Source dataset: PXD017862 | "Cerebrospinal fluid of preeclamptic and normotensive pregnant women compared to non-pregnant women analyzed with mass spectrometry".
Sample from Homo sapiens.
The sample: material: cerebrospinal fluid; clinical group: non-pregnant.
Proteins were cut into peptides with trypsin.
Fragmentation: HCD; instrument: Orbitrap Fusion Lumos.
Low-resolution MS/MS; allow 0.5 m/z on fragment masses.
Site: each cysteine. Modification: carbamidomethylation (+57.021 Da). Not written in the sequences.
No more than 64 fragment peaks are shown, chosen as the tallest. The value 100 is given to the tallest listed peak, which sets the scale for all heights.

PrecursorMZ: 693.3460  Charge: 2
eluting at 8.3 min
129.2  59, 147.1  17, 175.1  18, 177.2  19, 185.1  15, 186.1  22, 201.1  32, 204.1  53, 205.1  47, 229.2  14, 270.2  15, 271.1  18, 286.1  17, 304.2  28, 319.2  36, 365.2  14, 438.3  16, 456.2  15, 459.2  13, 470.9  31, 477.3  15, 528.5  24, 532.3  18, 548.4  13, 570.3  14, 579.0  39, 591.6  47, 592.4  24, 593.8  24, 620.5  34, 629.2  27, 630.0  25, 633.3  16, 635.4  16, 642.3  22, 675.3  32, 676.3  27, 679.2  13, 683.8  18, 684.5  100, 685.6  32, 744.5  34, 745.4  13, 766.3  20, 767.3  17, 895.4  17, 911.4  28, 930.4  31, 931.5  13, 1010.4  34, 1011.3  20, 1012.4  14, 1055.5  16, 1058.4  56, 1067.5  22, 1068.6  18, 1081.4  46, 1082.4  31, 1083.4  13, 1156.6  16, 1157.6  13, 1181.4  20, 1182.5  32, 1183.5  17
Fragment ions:
y1: 147.1
y2: 204.1
y3: 319.2
y4: 456.2
y6: 642.3
y9: 1010.4
b4: 532.3
b6: 744.5
b8: 930.4
b9: 1067.5
b10: 1182.5
b11(2+): 620.5
y1-H2O: 129.2
y2-H2O: 186.1
a2: 185.1
precursor-H2O(2+): 684.5
b6+i: 745.4
b8+i: 931.5
y9+i: 1011.3
b9+i: 1068.6
b10+i: 1183.5
ID: VLYRPDGQ[Deamidated]HDGK
Confidence: probable, 95%
Modifications: deamidation on Q8
Molecular formula: C60H92N18O20
Theoretical neutral mass: 1384.6735 Da
Error: +2.8 ppm
Matched intensity: 39%
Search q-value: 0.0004
Species: Homo sapiens